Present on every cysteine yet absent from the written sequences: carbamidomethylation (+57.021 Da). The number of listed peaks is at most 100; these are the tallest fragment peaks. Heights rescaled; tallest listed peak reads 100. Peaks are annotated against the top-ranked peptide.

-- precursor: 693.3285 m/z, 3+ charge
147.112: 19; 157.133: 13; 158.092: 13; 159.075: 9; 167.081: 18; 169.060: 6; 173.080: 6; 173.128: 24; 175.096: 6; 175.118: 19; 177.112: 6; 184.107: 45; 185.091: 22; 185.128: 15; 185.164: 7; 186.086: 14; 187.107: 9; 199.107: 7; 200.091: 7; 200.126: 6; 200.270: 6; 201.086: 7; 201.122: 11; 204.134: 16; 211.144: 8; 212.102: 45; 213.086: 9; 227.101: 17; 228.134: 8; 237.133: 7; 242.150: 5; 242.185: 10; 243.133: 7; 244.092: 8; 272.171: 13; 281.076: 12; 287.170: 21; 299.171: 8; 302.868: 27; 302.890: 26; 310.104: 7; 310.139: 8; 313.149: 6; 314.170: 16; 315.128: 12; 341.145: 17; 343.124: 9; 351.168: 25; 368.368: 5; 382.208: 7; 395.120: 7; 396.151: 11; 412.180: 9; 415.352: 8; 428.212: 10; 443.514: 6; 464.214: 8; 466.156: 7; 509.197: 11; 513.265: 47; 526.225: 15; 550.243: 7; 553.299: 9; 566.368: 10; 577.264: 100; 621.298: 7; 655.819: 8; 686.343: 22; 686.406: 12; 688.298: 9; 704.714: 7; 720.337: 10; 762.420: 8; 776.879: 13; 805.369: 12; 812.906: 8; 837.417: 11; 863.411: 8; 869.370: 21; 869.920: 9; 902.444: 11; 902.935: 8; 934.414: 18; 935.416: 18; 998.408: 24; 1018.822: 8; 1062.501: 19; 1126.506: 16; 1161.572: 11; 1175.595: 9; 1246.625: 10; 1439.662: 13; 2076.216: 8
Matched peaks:
- y1, 147.112
- y2, 204.134
- y3, 351.168
- y5, 577.264
- y7, 869.370
- y8, 998.408
- y9, 1126.506
- y11^2+, 655.819
- y12, 1439.662
- y12^2+, 720.337
- y13^2+, 776.879
- b2, 212.102
- b3, 341.145
- b5, 526.225
- y2-NH3, 187.107
- y3-CH4SO, 287.170
- y5-CH4SO, 513.265
- y6-H2O, 688.298
- y7-CH4SO, 805.369
- y8-CH4SO, 934.414
- y9-CH4SO, 1062.501
- y10-CH4SO, 1175.595
- y11-CH4SO, 1246.625
- b5-NH3, 509.197
- b6-H2O, 621.298
- a2, 184.107
- a3, 313.149
- internal NAI, 299.171
- internal AIE, 314.170
- internal AEN, 315.128
- internal ENAI, 428.212
- y8-CH4SO M+1, 935.416
Proposed sequence: [Delta:H(2)C(2)]-NAENAIEALKEYEPEM[Oxidation]GK
Assignment confidence: likely, 80%
Other candidates: another sequence or form - unlikely, 20%

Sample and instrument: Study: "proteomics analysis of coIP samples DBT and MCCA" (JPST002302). Organism: Mus musculus. Conditions of this sample: treatment: anti-MCCA antibody pull-down. The sample was digested using trypsin. The peptide ions were fragmented by HCD; the mass spectrometer was Q Exactive.